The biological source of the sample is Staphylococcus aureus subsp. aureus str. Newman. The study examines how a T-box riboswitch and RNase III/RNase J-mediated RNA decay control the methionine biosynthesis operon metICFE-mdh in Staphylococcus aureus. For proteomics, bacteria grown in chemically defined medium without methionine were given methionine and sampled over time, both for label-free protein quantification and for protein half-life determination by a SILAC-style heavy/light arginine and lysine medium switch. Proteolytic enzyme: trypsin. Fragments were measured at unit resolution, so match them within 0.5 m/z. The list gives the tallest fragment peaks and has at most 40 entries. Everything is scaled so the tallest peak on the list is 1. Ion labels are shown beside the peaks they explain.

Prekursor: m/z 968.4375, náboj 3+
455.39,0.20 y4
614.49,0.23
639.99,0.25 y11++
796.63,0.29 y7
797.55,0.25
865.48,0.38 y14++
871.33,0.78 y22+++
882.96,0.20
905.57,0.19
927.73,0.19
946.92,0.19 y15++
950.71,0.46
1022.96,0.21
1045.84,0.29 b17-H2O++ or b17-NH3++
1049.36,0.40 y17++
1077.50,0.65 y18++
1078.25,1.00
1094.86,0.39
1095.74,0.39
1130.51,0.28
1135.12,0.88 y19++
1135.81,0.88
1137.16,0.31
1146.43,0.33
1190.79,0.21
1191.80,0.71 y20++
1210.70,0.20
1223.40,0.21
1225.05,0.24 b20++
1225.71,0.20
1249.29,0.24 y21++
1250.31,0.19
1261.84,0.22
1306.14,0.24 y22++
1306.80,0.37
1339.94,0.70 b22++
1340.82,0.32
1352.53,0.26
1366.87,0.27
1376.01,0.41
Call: YENDIDGFGYK[+8.0142]WETHEDILDNDAK[+8.0142] - 99%
Elemental formula: C116[13C]12H179N27[15N]4O46; Calculated mass: 2902.2904 Da; Bond coverage: 12 of 23; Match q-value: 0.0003; Residues whose order the peaks leave open: Y1-E2, F8-G9, K11-E13, T14-D17, I18-D20, N21-D22, A23-K24